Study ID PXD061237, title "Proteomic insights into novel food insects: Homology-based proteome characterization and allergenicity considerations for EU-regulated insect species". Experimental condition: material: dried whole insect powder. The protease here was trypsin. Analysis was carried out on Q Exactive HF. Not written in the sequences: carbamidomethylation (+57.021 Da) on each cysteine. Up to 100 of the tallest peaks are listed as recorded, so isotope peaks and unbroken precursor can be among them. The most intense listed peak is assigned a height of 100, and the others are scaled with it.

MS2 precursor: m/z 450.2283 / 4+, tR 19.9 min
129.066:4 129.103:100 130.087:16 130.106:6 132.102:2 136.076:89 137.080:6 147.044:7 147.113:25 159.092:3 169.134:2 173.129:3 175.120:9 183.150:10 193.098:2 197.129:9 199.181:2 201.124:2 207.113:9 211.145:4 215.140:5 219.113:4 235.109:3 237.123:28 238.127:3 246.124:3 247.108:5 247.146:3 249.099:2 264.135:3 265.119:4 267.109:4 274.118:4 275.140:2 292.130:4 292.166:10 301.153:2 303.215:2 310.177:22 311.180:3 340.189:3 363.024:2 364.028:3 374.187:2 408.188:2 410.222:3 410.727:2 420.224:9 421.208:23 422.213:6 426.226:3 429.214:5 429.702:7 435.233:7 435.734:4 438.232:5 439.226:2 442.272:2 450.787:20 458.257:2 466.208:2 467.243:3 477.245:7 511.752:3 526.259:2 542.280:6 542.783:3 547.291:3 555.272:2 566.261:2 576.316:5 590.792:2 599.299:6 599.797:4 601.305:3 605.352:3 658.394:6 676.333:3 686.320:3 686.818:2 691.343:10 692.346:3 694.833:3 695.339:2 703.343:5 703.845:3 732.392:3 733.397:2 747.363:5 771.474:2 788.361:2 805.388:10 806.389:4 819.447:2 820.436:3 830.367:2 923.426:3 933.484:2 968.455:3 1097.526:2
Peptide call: TYKPIEHVDNYQYK [near certain]
PTMs: none
Mass error: +6.0 ppm
Backbone bonds with an ion: 10 of 13
Order not shown by the fragments: T1-Y2, P4-E6
Peak labels:
147.113,y1
310.177,y2
438.232,y3
601.305,y4
301.153,y4++
830.367,y6
703.343,y11++
265.119,b2
732.392,b6
435.233,b7++
542.280,b9++
599.299,b10++
129.103,y1-H2O
130.087,y1-NH3
292.166,y2-H2O
420.224,y3-H2O
421.208,y3-NH3
694.833,y11-NH3++
247.108,b2-H2O
426.226,b7-H2O++
590.792,b10-NH3++
237.123,a2
183.150,int. PI-CO
211.145,int. PI
249.099,int. EH-H2O
264.135,int. YQ-CO
267.109,int. EH
292.130,int. YQ
340.189,int. PIE
466.208,int. HVDN
477.245,int. PIEH
576.316,int. PIEHV
691.343,int. PIEHVD
136.076,immonium Y
130.106,y1-H2O iso1
137.080,immonium Y iso1
238.127,a2 iso1
311.180,y2 iso1
422.213,y3-NH3 iso1
435.734,b7++ iso1
542.783,b9++ iso1
599.797,b10++ iso1
692.346,int. PIEHVD iso1
695.339,y11-NH3++ iso1
703.845,y11++ iso1
733.397,b6 iso1